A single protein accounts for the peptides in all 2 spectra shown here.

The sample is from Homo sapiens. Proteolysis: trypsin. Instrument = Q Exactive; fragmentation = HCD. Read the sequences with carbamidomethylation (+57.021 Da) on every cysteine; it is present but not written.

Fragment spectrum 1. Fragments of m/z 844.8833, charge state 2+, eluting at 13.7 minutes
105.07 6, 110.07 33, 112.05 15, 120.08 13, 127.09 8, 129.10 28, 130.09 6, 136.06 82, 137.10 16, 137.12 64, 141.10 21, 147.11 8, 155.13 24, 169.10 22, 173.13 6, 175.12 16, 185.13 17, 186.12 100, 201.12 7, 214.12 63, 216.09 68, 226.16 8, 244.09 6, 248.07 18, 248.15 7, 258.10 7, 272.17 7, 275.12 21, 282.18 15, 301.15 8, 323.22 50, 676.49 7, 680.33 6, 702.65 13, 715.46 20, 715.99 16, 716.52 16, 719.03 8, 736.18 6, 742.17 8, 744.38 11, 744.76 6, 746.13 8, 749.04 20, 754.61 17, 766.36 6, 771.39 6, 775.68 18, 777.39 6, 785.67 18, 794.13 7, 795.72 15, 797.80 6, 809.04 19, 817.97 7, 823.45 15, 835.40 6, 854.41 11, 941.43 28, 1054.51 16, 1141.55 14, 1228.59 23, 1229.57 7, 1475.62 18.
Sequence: NVSCSSLSNSNSEPAK(+8.01)
Confidence: secure, 99%
Assignments:
105.07 6 = ?, 110.07 33 = ?, 112.05 15 = ?, 120.08 13 = ?, 127.09 8 = ?, 129.10 28 = ?, 130.09 6 = ?, 136.06 82 = ?, 137.10 16 = ?, 137.12 64 = y1-H2O, 141.10 21 = ?, 147.11 8 = ?, 155.13 24 = y1, 169.10 22 = ?, 173.13 6 = ?, 175.12 16 = ?, 185.13 17 = ?, 186.12 100 = a2, 201.12 7 = ?, 214.12 63 = b2, 216.09 68 = ?, 226.16 8 = y2, 244.09 6 = ?, 248.07 18 = ?, 248.15 7 = ?, 258.10 7 = ?, 272.17 7 = ?, 275.12 21 = ?, 282.18 15 = ?, 301.15 8 = b3, 323.22 50 = y3, 676.49 7 = ?, 680.33 6 = ?, 702.65 13 = ?, 715.46 20 = ?, 715.99 16 = ?, 716.52 16 = ?, 719.03 8 = ?, 736.18 6 = ?, 742.17 8 = ?, 744.38 11 = ?, 744.76 6 = ?, 746.13 8 = ?, 749.04 20 = ?, 754.61 17 = ?, 766.36 6 = ?, 771.39 6 = ?, 775.68 18 = ?, 777.39 6 = ?, 785.67 18 = ?, 794.13 7 = ?, 795.72 15 = ?, 797.80 6 = ?, 809.04 19 = ?, 817.97 7 = ?, 823.45 15 = ?, 835.40 6 = ?, 854.41 11 = y8, 941.43 28 = y9, 1054.51 16 = y10, 1141.55 14 = y11, 1228.59 23 = y12, 1229.57 7 = ?, 1475.62 18 = ?.

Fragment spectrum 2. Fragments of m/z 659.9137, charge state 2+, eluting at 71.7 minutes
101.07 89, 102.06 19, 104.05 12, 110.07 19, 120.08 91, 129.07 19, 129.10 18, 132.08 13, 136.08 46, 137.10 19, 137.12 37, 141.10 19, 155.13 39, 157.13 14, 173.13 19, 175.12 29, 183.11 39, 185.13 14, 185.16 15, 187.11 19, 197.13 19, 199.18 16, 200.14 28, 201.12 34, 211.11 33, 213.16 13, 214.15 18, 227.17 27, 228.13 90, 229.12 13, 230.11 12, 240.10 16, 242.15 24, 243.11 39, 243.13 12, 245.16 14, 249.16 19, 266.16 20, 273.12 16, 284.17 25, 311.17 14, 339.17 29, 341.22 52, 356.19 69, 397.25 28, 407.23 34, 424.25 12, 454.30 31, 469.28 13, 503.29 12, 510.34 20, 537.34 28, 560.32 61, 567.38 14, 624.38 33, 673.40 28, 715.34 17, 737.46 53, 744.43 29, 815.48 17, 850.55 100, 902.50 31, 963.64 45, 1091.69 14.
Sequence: LNQILLNLLEK(+8.01)
Confidence: secure, 99%
Assignments:
101.07 89 = imm Q, 102.06 19 = imm E, 104.05 12 = ?, 110.07 19 = ?, 120.08 91 = ?, 129.07 19 = ?, 129.10 18 = ?, 132.08 13 = ?, 136.08 46 = ?, 137.10 19 = ?, 137.12 37 = y1-H2O, 141.10 19 = ?, 155.13 39 = y1, 157.13 14 = ?, 173.13 19 = ?, 175.12 29 = ?, 183.11 39 = ?, 185.13 14 = ?, 185.16 15 = ?, 187.11 19 = ?, 197.13 19 = ?, 199.18 16 = ?, 200.14 28 = a2, 201.12 34 = ?, 211.11 33 = b2-NH3, 213.16 13 = ?, 214.15 18 = ?, 227.17 27 = ?, 228.13 90 = b2, 229.12 13 = ?, 230.11 12 = ?, 240.10 16 = ?, 242.15 24 = ?, 243.11 39 = ?, 243.13 12 = ?, 245.16 14 = ?, 249.16 19 = ?, 266.16 20 = y2-H2O, 273.12 16 = ?, 284.17 25 = y2, 311.17 14 = ?, 339.17 29 = b3-NH3, 341.22 52 = int LLN, 356.19 69 = b3, 397.25 28 = y3, 407.23 34 = ?, 424.25 12 = ?, 454.30 31 = int ILLN, 469.28 13 = b4, 503.29 12 = ?, 510.34 20 = y4, 537.34 28 = y9-H2O++, 560.32 61 = ?, 567.38 14 = ?, 624.38 33 = y5, 673.40 28 = ?, 715.34 17 = ?, 737.46 53 = y6, 744.43 29 = ?, 815.48 17 = ?, 850.55 100 = y7, 902.50 31 = ?, 963.64 45 = y8, 1091.69 14 = y9.

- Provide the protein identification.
  Histone-lysine N-methyltransferase ASH1L (ASH1L, Q9NR48).